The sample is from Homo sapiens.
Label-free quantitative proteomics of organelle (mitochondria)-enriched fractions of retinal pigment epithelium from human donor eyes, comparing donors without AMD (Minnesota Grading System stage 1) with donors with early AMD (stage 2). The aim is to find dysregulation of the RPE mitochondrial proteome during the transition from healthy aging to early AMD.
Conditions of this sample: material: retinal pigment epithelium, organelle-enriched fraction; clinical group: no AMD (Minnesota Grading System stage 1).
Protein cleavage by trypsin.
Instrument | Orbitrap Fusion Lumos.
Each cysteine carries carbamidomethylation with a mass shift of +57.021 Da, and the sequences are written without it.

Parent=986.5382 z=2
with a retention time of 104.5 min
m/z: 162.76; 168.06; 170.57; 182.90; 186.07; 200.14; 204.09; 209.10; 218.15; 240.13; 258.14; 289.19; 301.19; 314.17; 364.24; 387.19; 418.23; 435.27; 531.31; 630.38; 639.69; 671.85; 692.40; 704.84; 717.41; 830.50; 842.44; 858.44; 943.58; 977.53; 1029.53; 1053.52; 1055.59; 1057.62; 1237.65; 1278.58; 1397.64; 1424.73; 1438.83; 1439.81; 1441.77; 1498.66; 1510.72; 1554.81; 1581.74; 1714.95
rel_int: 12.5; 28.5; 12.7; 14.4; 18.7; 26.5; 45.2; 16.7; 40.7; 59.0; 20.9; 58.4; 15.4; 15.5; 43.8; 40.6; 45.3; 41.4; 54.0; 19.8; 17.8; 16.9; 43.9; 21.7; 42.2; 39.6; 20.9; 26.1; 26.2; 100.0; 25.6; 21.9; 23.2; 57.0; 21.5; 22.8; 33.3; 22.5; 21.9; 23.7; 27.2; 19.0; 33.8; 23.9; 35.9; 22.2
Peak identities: 218.15 -> y2 +AK; 289.19 -> y3 +A; 418.23 -> y4 +E; 531.31 -> y5 +L; 630.38 -> y6 +V; 717.41 -> y7 +S; 830.50 -> y8 +L; 943.58 -> y9 +L; 1057.62 -> y10 +N; 1438.83 -> y14; 1714.95 -> y16 +EF; 258.14 -> b2 +EK; 387.19 -> b3 +E; 671.85 -> b12++; 1441.77 -> b13 +V; 842.44 -> b15++ +LE; 200.14 -> y2-H2O; 240.13 -> b2-H2O; 1237.65 -> b11-H2O; 1424.73 -> b13-NH3; 977.53 -> prec-H2O++; 314.17 -> int. LEA
Interpretation: EKEFGD(-h2o)KVNLLSVLEAAK
Confidence: 80%
Runners-up: nothing close
Precursor neutral mass: 1971.062 Da